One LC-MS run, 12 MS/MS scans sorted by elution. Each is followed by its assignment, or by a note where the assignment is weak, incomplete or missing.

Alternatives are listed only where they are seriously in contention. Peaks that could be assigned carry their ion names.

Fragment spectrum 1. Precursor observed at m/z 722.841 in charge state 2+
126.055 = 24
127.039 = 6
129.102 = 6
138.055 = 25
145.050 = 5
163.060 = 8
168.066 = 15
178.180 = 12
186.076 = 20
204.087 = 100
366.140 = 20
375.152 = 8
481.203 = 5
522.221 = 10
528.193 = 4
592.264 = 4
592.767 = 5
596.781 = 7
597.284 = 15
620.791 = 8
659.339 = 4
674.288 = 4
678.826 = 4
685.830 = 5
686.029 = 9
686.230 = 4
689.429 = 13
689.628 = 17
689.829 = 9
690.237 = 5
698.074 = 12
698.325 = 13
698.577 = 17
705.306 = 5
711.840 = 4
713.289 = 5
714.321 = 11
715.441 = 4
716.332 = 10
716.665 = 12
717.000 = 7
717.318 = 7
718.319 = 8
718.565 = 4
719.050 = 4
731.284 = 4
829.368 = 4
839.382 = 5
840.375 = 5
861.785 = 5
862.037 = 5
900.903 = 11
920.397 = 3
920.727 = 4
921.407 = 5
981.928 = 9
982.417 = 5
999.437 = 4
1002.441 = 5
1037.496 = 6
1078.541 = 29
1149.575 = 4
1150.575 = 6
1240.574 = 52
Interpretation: no confident match

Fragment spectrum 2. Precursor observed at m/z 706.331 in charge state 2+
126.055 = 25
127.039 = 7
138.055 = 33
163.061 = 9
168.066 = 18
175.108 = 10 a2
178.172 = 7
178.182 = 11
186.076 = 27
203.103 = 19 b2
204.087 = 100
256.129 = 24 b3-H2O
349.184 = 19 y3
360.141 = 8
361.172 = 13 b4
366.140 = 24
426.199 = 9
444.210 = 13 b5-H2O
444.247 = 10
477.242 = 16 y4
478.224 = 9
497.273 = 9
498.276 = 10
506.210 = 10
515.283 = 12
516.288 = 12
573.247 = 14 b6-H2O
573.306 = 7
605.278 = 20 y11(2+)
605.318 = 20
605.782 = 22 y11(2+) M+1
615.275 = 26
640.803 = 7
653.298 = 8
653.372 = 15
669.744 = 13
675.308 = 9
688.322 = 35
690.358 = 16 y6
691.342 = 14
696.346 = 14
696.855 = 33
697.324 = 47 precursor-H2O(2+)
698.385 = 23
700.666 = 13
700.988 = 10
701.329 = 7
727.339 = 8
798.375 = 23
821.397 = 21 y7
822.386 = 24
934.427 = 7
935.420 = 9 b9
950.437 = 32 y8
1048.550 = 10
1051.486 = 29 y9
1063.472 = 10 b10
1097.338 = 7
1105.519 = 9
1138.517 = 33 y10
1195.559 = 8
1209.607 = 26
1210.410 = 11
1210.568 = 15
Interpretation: TTASTQ[Deamidated]MNVQSSR - 80%; else TTASTQMNVQ[Deamidated]SSR - 10%; else TTASTQMN[Deamidated]VQSSR - 5%

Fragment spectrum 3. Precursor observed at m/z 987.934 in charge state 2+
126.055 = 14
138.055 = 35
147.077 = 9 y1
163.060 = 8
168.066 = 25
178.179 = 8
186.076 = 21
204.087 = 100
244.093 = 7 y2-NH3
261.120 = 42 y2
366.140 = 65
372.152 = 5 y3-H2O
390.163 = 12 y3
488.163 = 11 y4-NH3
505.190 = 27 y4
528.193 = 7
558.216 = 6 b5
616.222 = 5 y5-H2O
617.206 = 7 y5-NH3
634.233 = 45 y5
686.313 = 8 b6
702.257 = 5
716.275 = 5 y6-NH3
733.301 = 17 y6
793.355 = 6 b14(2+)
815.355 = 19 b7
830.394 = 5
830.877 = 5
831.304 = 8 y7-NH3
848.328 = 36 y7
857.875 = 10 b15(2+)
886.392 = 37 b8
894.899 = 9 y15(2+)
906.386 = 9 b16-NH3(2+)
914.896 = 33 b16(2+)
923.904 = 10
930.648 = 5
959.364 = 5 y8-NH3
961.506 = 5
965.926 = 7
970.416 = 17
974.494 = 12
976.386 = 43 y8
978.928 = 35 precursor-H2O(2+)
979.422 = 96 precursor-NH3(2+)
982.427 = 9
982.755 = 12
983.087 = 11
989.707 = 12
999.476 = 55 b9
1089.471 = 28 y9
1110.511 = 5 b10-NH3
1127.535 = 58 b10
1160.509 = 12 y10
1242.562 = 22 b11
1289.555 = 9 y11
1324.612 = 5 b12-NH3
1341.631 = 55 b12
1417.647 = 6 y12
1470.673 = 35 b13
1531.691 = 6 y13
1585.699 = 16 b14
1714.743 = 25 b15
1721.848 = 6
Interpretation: GEEQNKEALQDVEDENQ - 99%

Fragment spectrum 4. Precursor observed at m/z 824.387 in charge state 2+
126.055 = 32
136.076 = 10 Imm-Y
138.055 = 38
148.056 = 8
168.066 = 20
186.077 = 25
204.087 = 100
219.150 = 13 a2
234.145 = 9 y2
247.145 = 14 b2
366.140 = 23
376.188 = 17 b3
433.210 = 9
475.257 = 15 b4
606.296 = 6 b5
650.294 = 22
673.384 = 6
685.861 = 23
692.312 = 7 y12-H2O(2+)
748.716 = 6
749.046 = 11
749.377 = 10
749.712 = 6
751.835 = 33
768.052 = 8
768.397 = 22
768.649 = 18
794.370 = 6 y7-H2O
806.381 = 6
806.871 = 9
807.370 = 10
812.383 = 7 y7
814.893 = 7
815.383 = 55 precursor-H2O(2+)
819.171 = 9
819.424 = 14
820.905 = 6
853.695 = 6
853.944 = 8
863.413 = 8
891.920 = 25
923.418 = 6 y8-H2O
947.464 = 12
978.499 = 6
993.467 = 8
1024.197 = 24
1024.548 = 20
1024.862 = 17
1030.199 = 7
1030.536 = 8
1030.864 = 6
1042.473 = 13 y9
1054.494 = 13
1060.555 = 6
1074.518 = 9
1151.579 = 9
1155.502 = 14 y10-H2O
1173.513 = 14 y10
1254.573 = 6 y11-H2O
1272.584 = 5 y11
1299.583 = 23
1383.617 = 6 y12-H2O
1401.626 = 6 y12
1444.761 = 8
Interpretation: FVEVMTEYN[Deamidated]ATQSK - 45%; else FVEVMTEYNATQ[Deamidated]SK - 40%

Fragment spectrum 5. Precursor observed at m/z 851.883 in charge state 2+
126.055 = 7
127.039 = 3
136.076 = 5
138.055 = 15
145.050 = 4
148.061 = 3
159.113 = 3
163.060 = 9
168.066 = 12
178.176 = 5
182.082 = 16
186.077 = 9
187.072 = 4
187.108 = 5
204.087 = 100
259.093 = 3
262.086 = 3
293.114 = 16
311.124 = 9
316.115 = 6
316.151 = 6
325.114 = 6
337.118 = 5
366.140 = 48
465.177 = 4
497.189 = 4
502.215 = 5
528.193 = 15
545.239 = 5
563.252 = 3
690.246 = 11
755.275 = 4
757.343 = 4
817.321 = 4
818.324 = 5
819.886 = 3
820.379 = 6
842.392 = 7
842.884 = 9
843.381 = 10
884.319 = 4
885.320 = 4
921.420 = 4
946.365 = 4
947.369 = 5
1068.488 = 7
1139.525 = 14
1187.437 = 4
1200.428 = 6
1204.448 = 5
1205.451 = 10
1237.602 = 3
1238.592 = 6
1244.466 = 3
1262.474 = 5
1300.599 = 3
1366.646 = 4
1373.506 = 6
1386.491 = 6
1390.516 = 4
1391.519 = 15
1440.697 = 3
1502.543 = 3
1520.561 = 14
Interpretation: unassigned

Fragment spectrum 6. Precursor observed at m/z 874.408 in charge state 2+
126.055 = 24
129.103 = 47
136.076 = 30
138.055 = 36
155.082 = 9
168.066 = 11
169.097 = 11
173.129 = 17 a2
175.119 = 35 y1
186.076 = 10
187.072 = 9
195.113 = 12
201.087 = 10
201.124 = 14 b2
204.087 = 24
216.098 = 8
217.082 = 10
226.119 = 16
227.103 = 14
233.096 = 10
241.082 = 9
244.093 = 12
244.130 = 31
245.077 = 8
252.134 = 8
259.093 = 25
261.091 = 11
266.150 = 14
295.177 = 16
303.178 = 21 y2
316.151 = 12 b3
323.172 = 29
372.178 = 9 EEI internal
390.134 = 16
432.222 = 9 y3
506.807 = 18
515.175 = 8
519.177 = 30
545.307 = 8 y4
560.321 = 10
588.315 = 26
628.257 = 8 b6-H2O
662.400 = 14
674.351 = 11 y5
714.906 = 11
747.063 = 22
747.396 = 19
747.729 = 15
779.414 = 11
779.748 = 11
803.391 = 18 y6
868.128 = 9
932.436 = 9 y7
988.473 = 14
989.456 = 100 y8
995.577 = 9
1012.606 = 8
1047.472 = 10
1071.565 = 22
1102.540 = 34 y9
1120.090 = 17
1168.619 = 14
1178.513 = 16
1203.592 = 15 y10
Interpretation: LSDDNTIGQ[Deamidated]EEIQ[Deamidated]QR - 90%; else LSDDNTIGQ[Deamidated]EEIQQ[Deamidated]R - 5%

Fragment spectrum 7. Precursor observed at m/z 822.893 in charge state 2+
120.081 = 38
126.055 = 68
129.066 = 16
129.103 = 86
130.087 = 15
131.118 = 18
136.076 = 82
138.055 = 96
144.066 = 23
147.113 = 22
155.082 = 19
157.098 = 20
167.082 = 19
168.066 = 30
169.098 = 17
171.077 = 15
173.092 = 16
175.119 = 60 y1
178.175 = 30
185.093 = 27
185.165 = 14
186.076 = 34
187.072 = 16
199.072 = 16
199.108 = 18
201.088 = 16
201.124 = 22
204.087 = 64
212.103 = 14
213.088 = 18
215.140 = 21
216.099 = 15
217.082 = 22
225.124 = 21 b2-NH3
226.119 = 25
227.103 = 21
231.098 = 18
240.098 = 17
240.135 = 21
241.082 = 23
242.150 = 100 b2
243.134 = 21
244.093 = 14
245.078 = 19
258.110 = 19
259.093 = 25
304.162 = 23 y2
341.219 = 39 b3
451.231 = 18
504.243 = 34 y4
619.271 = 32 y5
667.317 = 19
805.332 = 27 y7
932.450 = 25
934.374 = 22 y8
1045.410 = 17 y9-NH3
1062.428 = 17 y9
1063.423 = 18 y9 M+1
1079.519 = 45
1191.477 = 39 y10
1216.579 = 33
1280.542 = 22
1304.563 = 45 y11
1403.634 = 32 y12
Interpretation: IQVLQ[Deamidated]QQ[Deamidated]ADDAEER - 65%; else IQVLQQ[Deamidated]Q[Deamidated]ADDAEER - 35%

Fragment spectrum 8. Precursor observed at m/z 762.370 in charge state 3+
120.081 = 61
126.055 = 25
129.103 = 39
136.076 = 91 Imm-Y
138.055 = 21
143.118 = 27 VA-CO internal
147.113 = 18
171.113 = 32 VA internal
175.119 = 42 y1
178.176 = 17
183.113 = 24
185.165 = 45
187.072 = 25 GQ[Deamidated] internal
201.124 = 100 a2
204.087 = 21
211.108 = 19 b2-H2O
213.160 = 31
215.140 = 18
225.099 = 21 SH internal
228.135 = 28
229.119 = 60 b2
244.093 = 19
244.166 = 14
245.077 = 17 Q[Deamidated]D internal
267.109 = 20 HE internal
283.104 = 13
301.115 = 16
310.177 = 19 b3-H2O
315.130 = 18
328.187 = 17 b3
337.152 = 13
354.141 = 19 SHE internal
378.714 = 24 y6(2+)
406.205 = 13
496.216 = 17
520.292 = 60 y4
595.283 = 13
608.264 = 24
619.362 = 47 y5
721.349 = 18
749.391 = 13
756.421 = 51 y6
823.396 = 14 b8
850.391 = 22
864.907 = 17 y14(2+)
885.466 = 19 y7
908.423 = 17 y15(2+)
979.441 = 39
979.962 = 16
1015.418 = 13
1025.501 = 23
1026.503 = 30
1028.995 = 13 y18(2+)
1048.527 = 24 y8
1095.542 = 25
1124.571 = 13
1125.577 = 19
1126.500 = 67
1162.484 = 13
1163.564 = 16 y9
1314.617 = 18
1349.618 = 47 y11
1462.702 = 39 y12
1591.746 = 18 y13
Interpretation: EVVAASHELGQ[Deamidated]DYEHVTMLR - 98%

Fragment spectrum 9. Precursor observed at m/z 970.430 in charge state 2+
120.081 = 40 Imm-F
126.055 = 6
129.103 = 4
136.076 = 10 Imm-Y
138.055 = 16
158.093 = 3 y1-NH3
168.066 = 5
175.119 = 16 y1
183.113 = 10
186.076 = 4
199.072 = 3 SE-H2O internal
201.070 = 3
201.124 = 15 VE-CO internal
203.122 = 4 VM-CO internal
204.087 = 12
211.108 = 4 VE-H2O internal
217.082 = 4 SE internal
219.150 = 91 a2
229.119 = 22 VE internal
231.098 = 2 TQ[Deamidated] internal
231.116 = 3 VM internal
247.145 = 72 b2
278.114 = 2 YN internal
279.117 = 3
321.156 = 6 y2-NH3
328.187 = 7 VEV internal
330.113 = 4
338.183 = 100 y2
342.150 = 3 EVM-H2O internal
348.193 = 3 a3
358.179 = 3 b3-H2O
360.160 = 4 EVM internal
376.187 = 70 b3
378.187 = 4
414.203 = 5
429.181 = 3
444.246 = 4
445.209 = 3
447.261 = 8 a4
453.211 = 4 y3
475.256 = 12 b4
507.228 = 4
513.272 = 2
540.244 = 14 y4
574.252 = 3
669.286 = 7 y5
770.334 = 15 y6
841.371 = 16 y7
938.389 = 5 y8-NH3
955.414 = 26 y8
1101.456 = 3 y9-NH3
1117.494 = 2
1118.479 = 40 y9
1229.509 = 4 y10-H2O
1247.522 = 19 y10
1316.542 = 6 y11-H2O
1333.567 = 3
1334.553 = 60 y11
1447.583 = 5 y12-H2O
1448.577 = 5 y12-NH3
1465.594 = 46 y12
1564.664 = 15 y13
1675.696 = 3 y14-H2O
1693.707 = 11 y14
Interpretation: FVEVMSEYNATQ[Deamidated]SDYR - 99%

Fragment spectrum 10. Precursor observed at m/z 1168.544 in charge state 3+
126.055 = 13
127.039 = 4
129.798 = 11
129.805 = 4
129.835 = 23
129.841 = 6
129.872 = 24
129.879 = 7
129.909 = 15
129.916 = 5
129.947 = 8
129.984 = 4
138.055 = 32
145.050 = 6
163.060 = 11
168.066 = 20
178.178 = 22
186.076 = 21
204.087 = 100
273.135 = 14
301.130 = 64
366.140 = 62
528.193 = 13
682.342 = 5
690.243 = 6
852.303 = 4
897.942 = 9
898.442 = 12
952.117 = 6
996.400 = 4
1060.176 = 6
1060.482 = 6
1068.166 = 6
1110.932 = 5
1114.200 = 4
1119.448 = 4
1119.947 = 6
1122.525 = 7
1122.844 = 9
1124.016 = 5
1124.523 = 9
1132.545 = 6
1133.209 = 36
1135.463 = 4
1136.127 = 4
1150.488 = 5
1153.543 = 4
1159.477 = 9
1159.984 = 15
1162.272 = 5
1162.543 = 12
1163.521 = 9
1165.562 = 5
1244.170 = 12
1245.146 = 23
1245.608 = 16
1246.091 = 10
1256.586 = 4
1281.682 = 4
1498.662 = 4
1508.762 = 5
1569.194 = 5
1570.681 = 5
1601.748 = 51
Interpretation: unknown

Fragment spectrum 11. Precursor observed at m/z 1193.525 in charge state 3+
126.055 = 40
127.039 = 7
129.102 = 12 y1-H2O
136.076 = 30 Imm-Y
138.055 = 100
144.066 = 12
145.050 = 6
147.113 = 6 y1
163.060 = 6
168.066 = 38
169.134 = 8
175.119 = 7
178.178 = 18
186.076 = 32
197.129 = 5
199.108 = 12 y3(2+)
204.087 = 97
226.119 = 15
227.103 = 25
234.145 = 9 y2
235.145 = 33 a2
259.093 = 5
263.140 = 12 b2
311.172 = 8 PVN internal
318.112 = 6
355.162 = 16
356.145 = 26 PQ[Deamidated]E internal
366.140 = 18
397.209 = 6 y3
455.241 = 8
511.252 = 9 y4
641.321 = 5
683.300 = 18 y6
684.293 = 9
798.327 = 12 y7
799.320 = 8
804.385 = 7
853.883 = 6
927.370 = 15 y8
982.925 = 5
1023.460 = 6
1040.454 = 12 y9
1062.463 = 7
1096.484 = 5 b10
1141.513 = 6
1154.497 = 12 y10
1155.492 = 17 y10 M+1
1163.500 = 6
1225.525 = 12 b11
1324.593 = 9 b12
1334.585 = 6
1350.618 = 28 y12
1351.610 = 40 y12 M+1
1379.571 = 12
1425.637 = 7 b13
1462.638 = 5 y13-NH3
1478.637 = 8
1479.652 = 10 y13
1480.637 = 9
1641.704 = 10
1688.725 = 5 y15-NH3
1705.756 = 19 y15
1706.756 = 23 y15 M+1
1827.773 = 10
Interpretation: YVSSDGTEKEEVTMQGMPQ[Deamidated]EPVNIEDGDNYSK at M+1 - 40%; else YVSSDGTEKEEVTMQGMPQ[Deamidated]EPVN[Deamidated]IEDGDNYSK - 20%; else YVSSDGTEKEEVTMQ[Deamidated]GMPQEPVN[Deamidated]IEDGDNYSK - 20%

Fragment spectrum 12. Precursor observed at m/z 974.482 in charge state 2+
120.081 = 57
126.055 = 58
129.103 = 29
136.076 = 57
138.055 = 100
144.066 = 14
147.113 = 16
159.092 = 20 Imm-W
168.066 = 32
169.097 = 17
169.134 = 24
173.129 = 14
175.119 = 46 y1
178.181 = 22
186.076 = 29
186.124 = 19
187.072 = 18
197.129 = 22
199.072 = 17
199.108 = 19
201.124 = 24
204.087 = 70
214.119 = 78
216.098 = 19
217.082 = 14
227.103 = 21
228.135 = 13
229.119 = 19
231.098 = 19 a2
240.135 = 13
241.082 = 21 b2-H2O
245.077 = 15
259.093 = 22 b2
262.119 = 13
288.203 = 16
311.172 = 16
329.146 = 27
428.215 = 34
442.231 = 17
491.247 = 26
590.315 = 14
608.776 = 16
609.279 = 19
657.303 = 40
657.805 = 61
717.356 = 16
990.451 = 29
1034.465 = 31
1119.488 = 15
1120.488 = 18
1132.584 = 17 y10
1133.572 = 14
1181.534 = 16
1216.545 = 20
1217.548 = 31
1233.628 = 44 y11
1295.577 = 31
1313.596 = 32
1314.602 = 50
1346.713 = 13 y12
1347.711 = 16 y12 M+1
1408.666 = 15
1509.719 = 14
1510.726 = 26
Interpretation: EEQSQITSQ[Deamidated]VTGQIGWR - 30%; else EEQSQITSQVTGQ[Deamidated]IGWR - 25%

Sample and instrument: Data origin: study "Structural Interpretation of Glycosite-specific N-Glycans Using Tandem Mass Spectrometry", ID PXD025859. Conditions of this sample: organism: Mus musculus; material: brain; treatment: sialidase. Cleavage enzyme: trypsin. Fragment spectra were generated by HCD and measured on Orbitrap Fusion Lumos.